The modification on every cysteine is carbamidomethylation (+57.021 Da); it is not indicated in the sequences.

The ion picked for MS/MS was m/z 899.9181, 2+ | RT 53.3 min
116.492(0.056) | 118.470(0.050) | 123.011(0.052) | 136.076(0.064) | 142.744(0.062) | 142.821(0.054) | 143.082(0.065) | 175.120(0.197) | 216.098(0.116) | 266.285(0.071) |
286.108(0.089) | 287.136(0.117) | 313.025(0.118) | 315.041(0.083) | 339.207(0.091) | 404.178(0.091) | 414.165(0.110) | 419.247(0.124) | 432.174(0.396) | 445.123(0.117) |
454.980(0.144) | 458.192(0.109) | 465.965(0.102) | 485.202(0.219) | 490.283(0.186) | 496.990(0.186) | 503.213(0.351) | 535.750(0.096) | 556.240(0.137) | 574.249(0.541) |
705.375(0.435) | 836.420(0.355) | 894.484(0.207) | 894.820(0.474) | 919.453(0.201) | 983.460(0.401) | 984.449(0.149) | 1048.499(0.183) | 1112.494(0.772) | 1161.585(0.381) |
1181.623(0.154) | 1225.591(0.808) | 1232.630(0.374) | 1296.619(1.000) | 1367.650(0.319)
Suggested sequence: DTSGAAALEM(ox)MSQAMIR
Posterior probability: 95%
Modifications: oxidation on M10 | Precursor error: +8.7 ppm | Intensity explained: 65% | Cleavages seen: 10 of 16 | From protein: RNA polymerase II-associated factor 1 homolog (PAF1, Q8N7H5) | Species: Homo sapiens | Order not fixed by the main ion series: D1-A5, S12-Q13, M15-I16
What each peak is:
143.082	int(AA)
175.120	y1
216.098	int(SQ)
286.108	b3-H2O
287.136	int(SQA)
404.178	a5
414.165	b5-H2O
419.247	y3
432.174	b5
485.202	b6-H2O
490.283	y4
503.213	b6
556.240	b7-H2O
574.249	b7
705.375	y6
836.420	y7
919.453	y8-CH4SO
983.460	y8
1048.499	y9-CH4SO
1112.494	y9
1161.585	y10-CH4SO
1296.619	y11
1367.650	y12

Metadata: The sample was obtained from Homo sapiens. Cleavage enzyme: trypsin. Tandem mass spectra were obtained by HCD.